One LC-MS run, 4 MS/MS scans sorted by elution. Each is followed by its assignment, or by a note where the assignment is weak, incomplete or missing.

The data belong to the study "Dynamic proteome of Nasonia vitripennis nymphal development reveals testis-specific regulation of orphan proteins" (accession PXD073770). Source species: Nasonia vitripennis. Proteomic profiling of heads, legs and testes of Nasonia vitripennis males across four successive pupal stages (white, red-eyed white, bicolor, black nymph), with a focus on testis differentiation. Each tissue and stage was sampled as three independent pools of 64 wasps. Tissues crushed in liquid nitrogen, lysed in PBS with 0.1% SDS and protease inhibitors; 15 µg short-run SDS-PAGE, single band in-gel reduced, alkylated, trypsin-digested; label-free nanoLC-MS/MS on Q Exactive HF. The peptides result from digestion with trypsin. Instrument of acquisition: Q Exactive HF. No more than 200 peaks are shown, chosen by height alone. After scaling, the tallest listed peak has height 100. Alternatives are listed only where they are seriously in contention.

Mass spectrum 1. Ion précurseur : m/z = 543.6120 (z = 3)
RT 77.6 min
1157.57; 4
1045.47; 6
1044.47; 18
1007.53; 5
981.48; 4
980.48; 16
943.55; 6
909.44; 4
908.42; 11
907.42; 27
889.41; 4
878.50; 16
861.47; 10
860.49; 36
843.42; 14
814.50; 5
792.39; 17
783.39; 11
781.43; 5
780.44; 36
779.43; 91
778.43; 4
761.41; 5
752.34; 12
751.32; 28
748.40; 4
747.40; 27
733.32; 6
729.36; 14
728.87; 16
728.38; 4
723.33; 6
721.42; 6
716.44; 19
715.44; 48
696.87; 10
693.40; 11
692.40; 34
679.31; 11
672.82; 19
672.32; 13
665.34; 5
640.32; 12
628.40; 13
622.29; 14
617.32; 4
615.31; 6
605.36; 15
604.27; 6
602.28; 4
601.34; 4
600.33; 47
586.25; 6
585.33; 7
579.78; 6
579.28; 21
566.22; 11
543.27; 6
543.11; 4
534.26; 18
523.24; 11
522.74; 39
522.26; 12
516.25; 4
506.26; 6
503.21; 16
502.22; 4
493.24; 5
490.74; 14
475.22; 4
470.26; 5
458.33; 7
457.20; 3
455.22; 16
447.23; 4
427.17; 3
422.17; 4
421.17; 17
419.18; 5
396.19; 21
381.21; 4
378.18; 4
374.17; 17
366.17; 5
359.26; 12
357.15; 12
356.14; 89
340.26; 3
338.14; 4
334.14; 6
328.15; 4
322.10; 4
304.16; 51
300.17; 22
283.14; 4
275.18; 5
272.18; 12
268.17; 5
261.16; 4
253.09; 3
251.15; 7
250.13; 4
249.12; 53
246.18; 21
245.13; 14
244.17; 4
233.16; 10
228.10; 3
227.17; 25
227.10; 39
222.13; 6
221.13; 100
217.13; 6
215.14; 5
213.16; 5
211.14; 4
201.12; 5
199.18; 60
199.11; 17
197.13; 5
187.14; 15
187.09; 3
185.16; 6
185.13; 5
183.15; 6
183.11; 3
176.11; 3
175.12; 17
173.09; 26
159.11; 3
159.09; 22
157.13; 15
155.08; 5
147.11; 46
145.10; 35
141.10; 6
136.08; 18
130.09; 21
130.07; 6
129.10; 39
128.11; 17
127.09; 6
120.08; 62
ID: no reliable match

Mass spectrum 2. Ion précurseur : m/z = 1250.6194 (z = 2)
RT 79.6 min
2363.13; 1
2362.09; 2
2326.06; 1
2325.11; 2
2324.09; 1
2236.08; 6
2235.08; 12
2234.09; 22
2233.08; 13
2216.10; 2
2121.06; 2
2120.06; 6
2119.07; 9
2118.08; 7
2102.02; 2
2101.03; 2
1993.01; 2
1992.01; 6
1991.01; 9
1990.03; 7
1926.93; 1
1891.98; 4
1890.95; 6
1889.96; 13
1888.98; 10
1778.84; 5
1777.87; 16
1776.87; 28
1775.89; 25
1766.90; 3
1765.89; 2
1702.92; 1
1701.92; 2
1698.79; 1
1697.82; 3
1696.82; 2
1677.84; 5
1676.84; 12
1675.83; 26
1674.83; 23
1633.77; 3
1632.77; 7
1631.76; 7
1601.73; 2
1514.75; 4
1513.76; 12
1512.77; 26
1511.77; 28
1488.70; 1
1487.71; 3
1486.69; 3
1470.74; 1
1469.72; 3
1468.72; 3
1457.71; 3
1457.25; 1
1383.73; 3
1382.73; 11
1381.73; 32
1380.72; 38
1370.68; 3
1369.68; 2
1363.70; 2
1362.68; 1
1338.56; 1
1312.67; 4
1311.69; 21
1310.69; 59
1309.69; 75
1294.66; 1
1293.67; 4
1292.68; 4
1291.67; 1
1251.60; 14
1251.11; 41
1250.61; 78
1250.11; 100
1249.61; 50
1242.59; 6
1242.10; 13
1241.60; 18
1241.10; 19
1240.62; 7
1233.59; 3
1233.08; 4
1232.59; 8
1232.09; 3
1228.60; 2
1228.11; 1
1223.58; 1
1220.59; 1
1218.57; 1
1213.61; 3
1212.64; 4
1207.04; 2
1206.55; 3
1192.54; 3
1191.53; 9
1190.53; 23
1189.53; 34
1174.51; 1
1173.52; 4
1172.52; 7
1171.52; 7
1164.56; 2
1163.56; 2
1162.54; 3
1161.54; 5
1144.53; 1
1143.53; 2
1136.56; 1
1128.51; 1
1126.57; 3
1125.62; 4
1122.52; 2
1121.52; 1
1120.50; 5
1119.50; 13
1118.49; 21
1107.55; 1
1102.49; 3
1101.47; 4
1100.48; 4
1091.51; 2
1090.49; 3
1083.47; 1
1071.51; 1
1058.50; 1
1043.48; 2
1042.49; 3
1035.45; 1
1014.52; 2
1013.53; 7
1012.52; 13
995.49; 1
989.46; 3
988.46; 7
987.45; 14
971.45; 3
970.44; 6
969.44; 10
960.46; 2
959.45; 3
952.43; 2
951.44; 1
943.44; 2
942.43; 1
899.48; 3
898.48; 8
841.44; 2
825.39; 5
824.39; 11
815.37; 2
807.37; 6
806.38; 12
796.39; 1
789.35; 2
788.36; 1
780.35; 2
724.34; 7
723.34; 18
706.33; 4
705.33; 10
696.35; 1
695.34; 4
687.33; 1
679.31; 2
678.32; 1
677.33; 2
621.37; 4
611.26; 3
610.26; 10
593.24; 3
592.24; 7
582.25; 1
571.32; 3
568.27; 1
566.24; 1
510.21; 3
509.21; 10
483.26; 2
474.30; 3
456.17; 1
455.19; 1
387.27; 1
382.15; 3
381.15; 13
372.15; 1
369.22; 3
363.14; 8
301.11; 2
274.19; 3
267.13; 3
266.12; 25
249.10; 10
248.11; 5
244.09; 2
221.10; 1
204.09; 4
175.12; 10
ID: HQDQTLTYMAPSINGGYFSIVR picked at isotope +2 99%
Species: Nasonia vitripennis; Order not fixed by the main ion series: H1-Q2, S12-I13, G15-Y17
Peaks accounted for: 175.12 -> y1, 244.09 -> int. QD, 248.11 -> b2-18, 249.10 -> b2-17, 266.12 -> b2, 267.13 -> b2 13C, 274.19 -> y2, 363.14 -> b3-18, 372.15 -> int. QDQ, 381.15 -> b3, 382.15 -> b3 13C, 387.27 -> y3, 455.19 -> int. GYFS, 474.30 -> y4, 509.21 -> b4, 510.21 -> b4 13C, 592.24 -> b5-18, 593.24 -> b5-18 13C, 610.26 -> b5, 611.26 -> b5 13C, 621.37 -> y5, 695.34 -> a6, 696.35 -> a6 13C, 705.33 -> b6-18, 706.33 -> b6-18 13C, 723.34 -> b6, 724.34 -> b6 13C, 806.38 -> b7-18, 807.37 -> b7-18 13C, 824.39 -> b7, 825.39 -> b7 13C, 898.48 -> y8, 899.48 -> y8 13C, 959.45 -> a8, 960.46 -> a8 13C, 969.44 -> b8-18, 970.44 -> b8-18 13C, 971.45 -> b8-18 13C2, 987.45 -> b8, 988.46 -> b8 13C, 989.46 -> b8 13C2, 1012.52 -> y9, 1013.53 -> y9 13C, 1014.52 -> y9 13C2, 1090.49 -> a9, 1091.51 -> a9 13C, 1100.48 -> b9-18, 1101.47 -> b9-18 13C, 1102.49 -> b9-18 13C2, 1118.49 -> b9, 1119.50 -> b9 13C, 1120.50 -> b9 13C2, 1171.52 -> b10-18, 1172.52 -> b10-18 13C, 1173.52 -> b10-18 13C2, 1174.51 -> b10-18 13C3, 1189.53 -> b10, 1190.53 -> b10 13C, 1191.53 -> b10 13C2, 1192.54 -> b10 13C3, 1212.64 -> y11, 1240.62 -> p-18^2+, 1241.10 -> p-17^2+, 1241.60 -> p-17^2+ 13C, 1242.10 -> p-17^2+ 13C2, 1242.59 -> p-17^2+ 13C3, 1249.61 -> p^2+, 1250.11 -> p^2+ 13C, 1250.61 -> p^2+ 13C2, 1251.11 -> p^2+ 13C3, 1291.67 -> y12-18, 1292.68 -> y12-17, 1309.69 -> y12, 1310.69 -> y12 13C, 1311.69 -> y12 13C2, 1363.70 -> y13-17, 1380.72 -> y13, 1381.73 -> y13 13C, 1382.73 -> y13 13C2, 1383.73 -> y13 13C3, 1486.69 -> b13, 1487.71 -> b13 13C, 1511.77 -> y14, 1512.77 -> y14 13C, 1513.76 -> y14 13C2, 1514.75 -> y14 13C3, 1674.83 -> y15, 1675.83 -> y15 13C, 1676.84 -> y15 13C2, 1677.84 -> y15 13C3, 1775.89 -> y16, 1990.03 -> y18, 2101.03 -> y19-17, 2102.02 -> y19-17 13C, 2118.08 -> y19, 2119.07 -> y19 13C, 2233.08 -> y20, 2234.09 -> y20 13C, 2235.08 -> y20 13C2, 2236.08 -> y20 13C3, 2324.09 -> b21, 2325.11 -> b21 13C

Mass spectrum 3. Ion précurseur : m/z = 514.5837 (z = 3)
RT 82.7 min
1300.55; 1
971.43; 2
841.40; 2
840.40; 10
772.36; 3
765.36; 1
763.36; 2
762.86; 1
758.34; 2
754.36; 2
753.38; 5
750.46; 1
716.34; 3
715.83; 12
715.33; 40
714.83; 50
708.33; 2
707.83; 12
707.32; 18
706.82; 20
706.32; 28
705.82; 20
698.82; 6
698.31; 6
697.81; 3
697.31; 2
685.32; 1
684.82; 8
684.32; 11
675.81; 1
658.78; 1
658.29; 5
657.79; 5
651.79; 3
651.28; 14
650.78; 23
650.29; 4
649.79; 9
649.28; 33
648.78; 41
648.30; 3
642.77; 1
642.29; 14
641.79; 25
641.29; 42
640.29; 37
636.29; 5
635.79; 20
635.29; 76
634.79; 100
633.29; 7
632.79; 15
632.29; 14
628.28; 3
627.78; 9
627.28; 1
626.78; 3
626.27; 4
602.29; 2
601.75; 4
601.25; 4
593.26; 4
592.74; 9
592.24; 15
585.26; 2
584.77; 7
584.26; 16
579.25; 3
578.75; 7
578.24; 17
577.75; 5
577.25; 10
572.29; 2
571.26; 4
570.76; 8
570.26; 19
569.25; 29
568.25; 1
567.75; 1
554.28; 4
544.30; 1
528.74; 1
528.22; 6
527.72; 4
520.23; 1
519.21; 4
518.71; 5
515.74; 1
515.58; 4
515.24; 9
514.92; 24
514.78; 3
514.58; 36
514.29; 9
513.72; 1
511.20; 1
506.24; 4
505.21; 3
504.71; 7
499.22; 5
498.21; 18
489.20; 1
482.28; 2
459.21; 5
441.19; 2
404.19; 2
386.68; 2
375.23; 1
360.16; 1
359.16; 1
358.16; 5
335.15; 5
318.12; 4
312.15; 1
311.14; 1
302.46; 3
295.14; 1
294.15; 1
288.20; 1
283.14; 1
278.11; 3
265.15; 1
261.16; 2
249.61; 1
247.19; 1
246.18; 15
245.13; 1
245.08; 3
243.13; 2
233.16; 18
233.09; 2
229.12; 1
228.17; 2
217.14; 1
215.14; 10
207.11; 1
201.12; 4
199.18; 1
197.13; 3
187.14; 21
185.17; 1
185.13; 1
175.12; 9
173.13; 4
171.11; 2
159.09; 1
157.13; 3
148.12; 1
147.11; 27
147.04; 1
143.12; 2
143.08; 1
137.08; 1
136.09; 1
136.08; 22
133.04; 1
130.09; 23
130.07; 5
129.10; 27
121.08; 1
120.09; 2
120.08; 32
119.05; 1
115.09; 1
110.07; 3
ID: no confident match

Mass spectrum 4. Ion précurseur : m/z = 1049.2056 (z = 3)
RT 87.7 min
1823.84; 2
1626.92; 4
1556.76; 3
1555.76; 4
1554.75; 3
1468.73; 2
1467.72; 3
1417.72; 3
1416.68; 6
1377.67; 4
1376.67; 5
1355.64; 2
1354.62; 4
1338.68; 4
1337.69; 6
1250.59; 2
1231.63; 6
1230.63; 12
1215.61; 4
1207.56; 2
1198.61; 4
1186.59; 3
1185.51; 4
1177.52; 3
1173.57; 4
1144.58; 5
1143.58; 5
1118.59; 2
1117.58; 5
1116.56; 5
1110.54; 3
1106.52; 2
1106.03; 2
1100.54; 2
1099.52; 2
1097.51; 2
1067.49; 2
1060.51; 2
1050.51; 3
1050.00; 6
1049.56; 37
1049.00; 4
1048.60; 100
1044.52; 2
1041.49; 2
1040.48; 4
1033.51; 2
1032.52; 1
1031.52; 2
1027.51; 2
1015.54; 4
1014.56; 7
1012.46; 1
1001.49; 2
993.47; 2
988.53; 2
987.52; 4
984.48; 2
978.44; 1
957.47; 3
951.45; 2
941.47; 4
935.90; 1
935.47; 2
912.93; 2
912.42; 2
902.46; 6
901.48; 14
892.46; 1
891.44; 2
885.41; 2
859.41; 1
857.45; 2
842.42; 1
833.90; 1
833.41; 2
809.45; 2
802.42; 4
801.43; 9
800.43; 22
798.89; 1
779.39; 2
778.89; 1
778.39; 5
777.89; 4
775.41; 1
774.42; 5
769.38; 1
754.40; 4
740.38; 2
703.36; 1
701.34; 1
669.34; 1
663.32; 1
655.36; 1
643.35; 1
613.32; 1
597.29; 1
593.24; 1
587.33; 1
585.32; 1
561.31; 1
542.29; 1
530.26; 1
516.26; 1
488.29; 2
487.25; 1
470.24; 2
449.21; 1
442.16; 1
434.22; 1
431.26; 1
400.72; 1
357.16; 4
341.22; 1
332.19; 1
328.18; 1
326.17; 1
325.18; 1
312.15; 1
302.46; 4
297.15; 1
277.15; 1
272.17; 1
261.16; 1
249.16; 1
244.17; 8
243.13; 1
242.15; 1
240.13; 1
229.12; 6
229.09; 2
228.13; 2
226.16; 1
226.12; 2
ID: VVGENEKTVELWTELWSEITPGTEAGIR picked at isotope +2 90%
Order not fixed by the main ion series: V1-T8, V9-L11, W12-L15, G22-R28
Peaks accounted for: 242.15 -> int. AGI, 400.72 -> y8^2+, 470.24 -> b9-17^2+, 530.26 -> int. ELWT, 703.36 -> y7, 798.89 -> b14-18^2+, 800.43 -> y8, 801.43 -> y8 13C, 857.45 -> b8, 901.48 -> y9, 957.47 -> b16^2+, 1014.56 -> y10, 1143.58 -> y11, 1144.58 -> y11 13C, 1198.61 -> b11, 1230.63 -> y12, 1231.63 -> y12 13C, 1416.68 -> y13, 1467.72 -> b13-18, 1468.73 -> b13-18 13C